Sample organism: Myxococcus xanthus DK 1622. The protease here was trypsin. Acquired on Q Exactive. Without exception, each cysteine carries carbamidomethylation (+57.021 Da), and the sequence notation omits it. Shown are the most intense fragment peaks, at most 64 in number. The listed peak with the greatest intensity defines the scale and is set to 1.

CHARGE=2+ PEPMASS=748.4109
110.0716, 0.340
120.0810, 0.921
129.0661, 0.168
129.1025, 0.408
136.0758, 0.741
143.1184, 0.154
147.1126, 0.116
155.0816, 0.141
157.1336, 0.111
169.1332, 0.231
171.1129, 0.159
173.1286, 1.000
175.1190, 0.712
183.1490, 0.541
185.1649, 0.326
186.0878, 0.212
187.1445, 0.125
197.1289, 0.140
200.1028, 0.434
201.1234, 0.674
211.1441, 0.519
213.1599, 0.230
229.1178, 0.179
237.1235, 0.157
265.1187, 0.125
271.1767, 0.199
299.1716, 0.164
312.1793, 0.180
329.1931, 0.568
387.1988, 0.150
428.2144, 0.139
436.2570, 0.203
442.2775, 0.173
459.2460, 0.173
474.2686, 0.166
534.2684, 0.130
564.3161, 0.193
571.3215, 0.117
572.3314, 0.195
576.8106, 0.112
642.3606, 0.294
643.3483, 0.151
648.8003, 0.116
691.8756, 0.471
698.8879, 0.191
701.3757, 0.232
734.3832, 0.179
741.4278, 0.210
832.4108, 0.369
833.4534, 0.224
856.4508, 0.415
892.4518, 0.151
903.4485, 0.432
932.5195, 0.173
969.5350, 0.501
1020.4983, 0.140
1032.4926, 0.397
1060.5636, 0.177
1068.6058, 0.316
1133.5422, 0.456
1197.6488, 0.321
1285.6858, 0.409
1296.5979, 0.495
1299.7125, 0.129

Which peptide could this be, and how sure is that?
GAAVEVLDVAELPGR
Probability: 0.99

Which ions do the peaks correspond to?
[(129.07, "b2"), (175.12, "y1"), (200.10, "b3"), (271.18, "a4"), (299.17, "b4"), (329.19, "y3"), (428.21, "b5"), (442.28, "y4"), (571.32, "y5"), (642.36, "y6"), (741.43, "y7"), (856.45, "y8"), (969.54, "y9"), (1068.61, "y10"), (1197.65, "y11")]
Apparently also in the isolation window: TVYTEAMEIFHR [z=2] - b2 201.12, y2 312.18, y3 459.25, y4 572.33, y5 701.38, y6 832.41, y7 903.45, y8 1032.49, y9 1133.54, y10 1296.60